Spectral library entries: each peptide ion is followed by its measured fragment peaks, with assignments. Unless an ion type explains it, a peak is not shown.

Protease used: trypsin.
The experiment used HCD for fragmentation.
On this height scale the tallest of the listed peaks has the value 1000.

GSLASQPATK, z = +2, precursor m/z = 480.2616
- 70.066 (116) = imm P;
- 84.045 (34) = imm Q-NH3;
- 84.081 (134) = imm K-NH3;
- 86.097 (1000) = imm L/I;
- 101.071 (49) = imm Q;
- 117.066 (59) = a2;
- 129.102 (102) = y1-H2O;
- 145.061 (56) = b2;
- 147.113 (84) = y1;
- 157.133 (66) = int. LA-CO;
- 185.128 (76) = int. LA;
- 216.098 (34) = int. SQ;
- 230.150 (33) = a3;
- 240.134 (274) = b3-H2O;
- 248.160 (60) = y2;
- 258.145 (102) = b3;
- 270.145 (57) = int. PAT;
- 416.250 (327) = y4;
- 631.340 (245) = y6;
- 684.362 (31) = y7-H2O;
- 702.376 (306) = y7;
- 815.458 (34) = y8
ID confidence: 99%

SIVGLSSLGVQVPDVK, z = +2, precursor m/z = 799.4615
- 129.101 (340) = y1-H2O;
- 130.085 (150) = y1-NH3;
- 147.112 (210) = y1;
- 173.127 (607) = a2;
- 201.122 (441) = b2;
- 213.085 (267) = int. PD;
- 228.133 (95) = int. VQ;
- 240.132 (117) = int. GLS-H2O;
- 246.179 (639) = y2;
- 258.143 (149) = int. GLS;
- 282.178 (135) = b3-H2O;
- 285.154 (127) = int. GVQ;
- 312.154 (231) = int. VPD;
- 339.200 (331) = b4-H2O;
- 357.211 (158) = b4;
- 440.251 (84) = y4-H2O;
- 452.285 (93) = b5-H2O;
- 458.258 (1000) = y4;
- 539.317 (84) = b6-H2O;
- 557.327 (142) = b6;
- 841.474 (311) = y8;
- 1128.619 (133) = y11
ID confidence: 98%